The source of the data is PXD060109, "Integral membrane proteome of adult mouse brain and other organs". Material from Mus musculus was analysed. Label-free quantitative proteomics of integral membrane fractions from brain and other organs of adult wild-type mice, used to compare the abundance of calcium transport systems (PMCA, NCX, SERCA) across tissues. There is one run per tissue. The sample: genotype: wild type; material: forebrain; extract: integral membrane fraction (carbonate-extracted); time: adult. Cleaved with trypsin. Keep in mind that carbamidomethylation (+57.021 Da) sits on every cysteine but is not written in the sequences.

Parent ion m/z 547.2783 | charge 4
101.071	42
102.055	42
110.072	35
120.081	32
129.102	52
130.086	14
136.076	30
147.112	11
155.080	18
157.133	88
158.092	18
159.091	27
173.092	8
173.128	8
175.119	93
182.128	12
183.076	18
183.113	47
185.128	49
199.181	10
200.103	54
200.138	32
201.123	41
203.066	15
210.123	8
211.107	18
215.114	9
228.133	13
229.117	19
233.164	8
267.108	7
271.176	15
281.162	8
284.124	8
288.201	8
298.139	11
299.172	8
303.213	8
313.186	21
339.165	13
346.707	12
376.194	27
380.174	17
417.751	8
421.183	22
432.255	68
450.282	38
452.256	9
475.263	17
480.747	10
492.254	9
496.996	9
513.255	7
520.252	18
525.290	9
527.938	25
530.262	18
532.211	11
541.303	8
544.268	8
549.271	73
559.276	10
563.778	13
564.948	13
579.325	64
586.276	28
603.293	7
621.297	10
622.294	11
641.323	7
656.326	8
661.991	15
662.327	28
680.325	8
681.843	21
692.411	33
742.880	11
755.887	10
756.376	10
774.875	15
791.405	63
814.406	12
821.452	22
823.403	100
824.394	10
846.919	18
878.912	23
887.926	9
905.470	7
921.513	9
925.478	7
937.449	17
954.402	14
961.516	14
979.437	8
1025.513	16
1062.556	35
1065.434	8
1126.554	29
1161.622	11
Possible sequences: {"LAQVEPGEHVTGM[Oxidation]ELEFKR": "very strong, 99%"}
Calculated mass: 2185.0838 Da
Backbone bonds with an ion: 14 of 18
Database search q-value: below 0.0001
Protein's organism: Mus musculus
Order not fixed by the main ion series: L1-A2, G7-E8, H9-V10, G12-M13
Interpreted peaks:
immonium Q	101.071
immonium E	102.055
immonium H	110.072
immonium F	120.081
internal PG	155.080
a2	157.133
y1-NH3	158.092
internal VT-CO	173.128
y1	175.119
internal VT-H2O	183.113
b2	185.128
internal AQ	200.103
internal QV-CO	200.138
internal VT	201.123
internal VE-H2O	211.107
internal QV	228.133
internal VE	229.117
internal EH	267.108
y4-H2O²⁺	281.162
internal EPG	284.124
internal AQV	299.172
y2	303.213
b3	313.186
y5²⁺	346.707
y9³⁺	376.194
internal PGEH	421.183
y3	450.282
y8²⁺	513.255
internal PGEHV	520.252
b5	541.303
y14³⁺	549.271
y9²⁺	563.778
y4	579.325
internal PGEHVT	621.297
y11²⁺	681.843
y5	692.411
y13-CH4SO²⁺	742.880
y13²⁺	774.875
y14-CH4SO²⁺	791.405
y14-H2O²⁺	814.406
y6	821.452
y14²⁺	823.403
y15-H2O²⁺	878.912
y15²⁺	887.926
y16²⁺	937.449
y8	1025.513
y9-CH4SO	1062.556
y9	1126.554
y10-CH4SO	1161.622